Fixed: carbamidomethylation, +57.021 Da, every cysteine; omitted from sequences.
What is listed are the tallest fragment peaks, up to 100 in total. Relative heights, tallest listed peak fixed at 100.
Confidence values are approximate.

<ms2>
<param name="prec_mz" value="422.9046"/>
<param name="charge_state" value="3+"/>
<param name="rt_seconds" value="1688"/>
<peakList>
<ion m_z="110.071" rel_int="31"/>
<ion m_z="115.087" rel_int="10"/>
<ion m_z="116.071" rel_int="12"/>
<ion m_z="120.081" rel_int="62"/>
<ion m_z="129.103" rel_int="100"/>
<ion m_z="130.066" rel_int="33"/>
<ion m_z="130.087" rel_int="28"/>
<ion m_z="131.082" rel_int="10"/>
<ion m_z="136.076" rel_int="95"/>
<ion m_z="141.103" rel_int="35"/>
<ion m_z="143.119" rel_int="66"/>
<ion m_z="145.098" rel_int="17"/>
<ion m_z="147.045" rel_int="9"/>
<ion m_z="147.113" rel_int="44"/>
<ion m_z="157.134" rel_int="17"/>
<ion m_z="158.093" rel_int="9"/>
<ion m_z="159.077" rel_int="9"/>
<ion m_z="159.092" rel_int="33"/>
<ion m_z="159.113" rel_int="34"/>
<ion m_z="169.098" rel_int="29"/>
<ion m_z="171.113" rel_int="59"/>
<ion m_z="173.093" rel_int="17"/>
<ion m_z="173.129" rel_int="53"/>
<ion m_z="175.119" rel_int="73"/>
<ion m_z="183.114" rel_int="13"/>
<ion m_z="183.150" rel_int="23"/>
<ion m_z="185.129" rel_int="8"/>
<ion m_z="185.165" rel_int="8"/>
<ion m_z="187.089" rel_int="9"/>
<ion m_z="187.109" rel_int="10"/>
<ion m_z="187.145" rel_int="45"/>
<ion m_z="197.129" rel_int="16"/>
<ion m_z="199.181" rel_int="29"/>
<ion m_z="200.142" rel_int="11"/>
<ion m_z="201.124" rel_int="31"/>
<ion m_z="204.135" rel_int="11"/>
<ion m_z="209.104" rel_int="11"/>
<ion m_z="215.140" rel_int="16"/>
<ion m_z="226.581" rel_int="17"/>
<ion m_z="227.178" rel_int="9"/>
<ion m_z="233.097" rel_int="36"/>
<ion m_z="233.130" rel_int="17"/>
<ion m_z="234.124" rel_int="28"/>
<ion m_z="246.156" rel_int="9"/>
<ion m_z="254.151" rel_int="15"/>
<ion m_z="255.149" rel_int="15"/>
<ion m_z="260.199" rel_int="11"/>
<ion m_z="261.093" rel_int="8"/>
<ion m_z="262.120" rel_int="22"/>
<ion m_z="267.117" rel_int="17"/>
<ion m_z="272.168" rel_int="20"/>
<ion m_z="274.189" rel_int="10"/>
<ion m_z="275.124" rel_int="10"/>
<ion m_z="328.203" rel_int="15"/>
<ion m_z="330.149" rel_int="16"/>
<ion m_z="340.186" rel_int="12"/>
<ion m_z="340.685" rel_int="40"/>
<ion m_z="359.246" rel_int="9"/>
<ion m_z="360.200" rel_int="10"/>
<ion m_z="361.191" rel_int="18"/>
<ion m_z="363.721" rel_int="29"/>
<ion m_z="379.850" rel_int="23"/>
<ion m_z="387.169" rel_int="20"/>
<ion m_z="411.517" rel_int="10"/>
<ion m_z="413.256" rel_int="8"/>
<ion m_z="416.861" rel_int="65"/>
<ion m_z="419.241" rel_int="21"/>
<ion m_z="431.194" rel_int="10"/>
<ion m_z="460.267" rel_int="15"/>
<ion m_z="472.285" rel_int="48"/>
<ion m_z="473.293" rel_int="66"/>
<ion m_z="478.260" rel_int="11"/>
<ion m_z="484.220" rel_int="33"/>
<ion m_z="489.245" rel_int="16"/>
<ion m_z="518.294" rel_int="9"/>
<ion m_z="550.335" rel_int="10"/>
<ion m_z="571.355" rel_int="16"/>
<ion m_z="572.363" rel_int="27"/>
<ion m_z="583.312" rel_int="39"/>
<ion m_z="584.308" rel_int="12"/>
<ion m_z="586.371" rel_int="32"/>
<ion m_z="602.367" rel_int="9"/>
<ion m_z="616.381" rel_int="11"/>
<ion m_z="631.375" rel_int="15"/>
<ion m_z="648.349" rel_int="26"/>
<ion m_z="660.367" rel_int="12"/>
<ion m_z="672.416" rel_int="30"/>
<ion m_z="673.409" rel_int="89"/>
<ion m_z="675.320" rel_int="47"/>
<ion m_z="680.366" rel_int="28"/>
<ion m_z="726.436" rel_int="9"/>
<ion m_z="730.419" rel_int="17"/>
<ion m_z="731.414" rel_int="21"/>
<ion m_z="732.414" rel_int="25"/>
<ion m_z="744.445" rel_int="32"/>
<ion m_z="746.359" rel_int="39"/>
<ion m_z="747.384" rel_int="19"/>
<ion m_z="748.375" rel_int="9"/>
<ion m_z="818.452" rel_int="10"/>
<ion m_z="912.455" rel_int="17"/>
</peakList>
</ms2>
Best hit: TPIHAVSTWVR
Match probability: 0.90
Next best: none
Modifications: none
Formula: C58H91N17O15
Calculated mass: 1265.6881 Da
Precursor error: +3.1 ppm
Cleavages seen: 6 of 10
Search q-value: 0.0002
Neutral mass: 1265.692 Da
Identified fragments:
110.071,immonium H
158.093,y(1)-NH3
159.092,immonium W
171.113,a(2)
175.119,y(1)
274.189,y(2)
460.267,y(3)
478.260,y(8) 2+
648.349,y(5)
818.452,y(7)

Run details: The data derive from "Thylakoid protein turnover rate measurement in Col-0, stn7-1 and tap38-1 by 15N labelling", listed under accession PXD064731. The sample was sourced from Arabidopsis thaliana. The enzyme used for digestion was trypsin. Mass spectrometer: Orbitrap Exploris 240. Fragmentation method: HCD.